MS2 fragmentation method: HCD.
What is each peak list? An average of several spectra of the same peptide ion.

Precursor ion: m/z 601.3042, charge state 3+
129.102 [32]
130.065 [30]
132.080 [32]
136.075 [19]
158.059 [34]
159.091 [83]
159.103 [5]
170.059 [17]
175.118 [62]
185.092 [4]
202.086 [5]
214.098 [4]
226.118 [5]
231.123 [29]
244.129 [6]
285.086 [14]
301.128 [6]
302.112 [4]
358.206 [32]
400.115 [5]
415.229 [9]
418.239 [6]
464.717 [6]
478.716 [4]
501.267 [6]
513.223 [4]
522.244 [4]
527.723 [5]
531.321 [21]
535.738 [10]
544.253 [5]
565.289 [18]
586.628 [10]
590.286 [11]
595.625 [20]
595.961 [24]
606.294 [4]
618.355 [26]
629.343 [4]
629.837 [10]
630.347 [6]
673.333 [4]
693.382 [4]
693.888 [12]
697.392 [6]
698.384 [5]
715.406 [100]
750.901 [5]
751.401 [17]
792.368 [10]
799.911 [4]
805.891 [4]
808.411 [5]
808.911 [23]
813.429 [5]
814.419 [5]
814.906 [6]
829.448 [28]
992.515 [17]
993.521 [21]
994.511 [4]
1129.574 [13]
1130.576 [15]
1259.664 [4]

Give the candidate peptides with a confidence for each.
WDDKKHYNPSLKDR
P(correct): 0.99

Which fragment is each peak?
y1 175.118, y3 418.239, y4 531.321, y5 618.355, y6 715.406, y6++ 358.206, y7 829.448, y7++ 415.229, y8 992.515, y9 1129.574, y9++ 565.289, y10++ 629.343, y11++ 693.382, y12++ 750.901, y13++ 808.411, b2 302.112, b5 673.333, b8++ 544.253, y6-H2O 697.392, y6-NH3 698.384, y13-NH3++ 799.911, b6-H2O 792.368, b7-NH3++ 478.716, b8-NH3++ 535.738, b13-NH3++ 805.891, parent-NH3+++ 595.625, int PS 185.092, int DK 244.129, int HY 301.128, imm Y 136.075, imm W 159.091, parent-NH3+++ 13C 595.961, y9 13C 1130.576

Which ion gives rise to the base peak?
The ion observed at m/z 715.406 is y6. It represents the last 6 residues (PSLKDR), charge 1+.

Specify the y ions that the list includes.
y1, y3, y4, y5, y6, y7, y8, y9, y10, y11, y12 and y13.